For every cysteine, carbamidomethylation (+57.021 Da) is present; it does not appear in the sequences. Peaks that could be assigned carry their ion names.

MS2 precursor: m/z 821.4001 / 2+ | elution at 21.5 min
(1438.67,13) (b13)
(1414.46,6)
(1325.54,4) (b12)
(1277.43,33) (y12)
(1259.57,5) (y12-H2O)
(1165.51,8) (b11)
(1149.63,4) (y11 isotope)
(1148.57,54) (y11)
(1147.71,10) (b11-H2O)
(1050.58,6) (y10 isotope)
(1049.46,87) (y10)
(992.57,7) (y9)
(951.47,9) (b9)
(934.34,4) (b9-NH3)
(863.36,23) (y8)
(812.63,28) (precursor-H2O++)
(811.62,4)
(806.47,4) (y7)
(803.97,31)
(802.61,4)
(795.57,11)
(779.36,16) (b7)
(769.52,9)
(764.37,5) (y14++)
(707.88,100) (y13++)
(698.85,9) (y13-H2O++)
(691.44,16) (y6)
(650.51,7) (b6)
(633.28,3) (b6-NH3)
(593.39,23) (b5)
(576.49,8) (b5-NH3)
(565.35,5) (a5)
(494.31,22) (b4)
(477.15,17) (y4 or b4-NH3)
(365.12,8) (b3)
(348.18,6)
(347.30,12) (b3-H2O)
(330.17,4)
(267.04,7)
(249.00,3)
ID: NLHEVGEGDTLCLGK
Probability: 0.99
Runners-up: nothing close
Mods: only the fixed ones
Chemical formula: C68H112N20O25S
Precursor mass error: +1.7 ppm
Share of listed intensity explained: 87%
Cleavages seen: 12 of 14
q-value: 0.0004
Source protein: FprA family A-type flavoprotein (fprA, A0A1F2PGH9)
Protein positions: 120-134
Taxon: Acetobacterium wieringae

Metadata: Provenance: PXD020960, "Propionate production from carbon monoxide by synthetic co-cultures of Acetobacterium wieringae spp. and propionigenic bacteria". Organisms in this study: Acetobacterium wieringae and Anaerotignum neopropionicum DSM 3847. Recorded for this sample: strain: Acetobacterium wieringae strain JM + Anaerotignum neopropionicum DSM 3847; material: cell pellet; treatment: carbon monoxide with 20 mM acetate; medium: basal medium with 1 mM formate, 0.1 g/L yeast extract, 20 mM acetate, CO/N2/CO2 (50:30:20) headspace; time: day 4; extract: SDS lysate, in-gel trypsin digest; fraction: gel slice 2. Cleavage enzyme: trypsin. Spectra were recorded on LTQ Orbitrap using CID fragmentation. Fragment m/z values are accurate only to about 0.5.